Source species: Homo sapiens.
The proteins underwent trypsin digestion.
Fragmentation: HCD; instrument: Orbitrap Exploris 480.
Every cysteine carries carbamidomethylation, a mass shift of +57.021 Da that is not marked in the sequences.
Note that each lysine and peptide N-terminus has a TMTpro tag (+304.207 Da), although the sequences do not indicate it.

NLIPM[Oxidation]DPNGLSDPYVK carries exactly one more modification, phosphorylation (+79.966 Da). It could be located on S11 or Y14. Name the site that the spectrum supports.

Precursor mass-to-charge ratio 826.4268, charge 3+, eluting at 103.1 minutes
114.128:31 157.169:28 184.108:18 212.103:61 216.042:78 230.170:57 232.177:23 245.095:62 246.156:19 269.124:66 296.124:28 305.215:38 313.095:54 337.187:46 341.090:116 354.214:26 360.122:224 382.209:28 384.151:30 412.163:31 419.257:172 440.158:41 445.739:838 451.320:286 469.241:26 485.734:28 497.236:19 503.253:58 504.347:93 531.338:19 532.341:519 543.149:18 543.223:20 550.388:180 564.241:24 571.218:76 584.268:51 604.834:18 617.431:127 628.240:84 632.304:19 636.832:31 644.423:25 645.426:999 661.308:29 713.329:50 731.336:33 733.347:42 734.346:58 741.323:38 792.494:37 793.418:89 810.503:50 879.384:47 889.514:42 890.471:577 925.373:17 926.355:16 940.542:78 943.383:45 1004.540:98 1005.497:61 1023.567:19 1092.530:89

With the modification on Y14 there is a fit to y4++ at 445.739, y3+ at 793.418 and y4+ at 890.471; with it on S11 there is not. Position of the modification: Y14. Written out: NLIPM[Oxidation]DPNGLSDPY[Phospho]VK.

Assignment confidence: high, 99%
Interpreted peaks:
y1+ 451.320
y2+ 550.388
y3+ 793.418
y4+ 890.471
y4++ 445.739
y5+ 1005.497
y5++ 503.253
y6+ 1092.530
b1+ 419.257
b2+ 532.341
b3+ 645.426
b5+ 889.514
b6+ 1004.540
b6-CH4SO+ 940.542
a2+ 504.347
a3+ 617.431
int PN-CO 184.108
int PN 212.103
int PM[Oxidation] 245.095
int PNG 269.124
int PY[Phospho]-CO 313.095
int PY[Phospho] 341.090
int PM[Oxidation]D 360.122
int PNGL 382.209
int DPNG 384.151
int PY[Phospho]V 440.158
int PNGLS 469.241
int SDPY[Phospho] 543.149
int PM[Oxidation]DPN 571.218
int PNGLSD 584.268
int PM[Oxidation]DPNG 628.240
imm Y(ph) 216.042
intact tag 305.215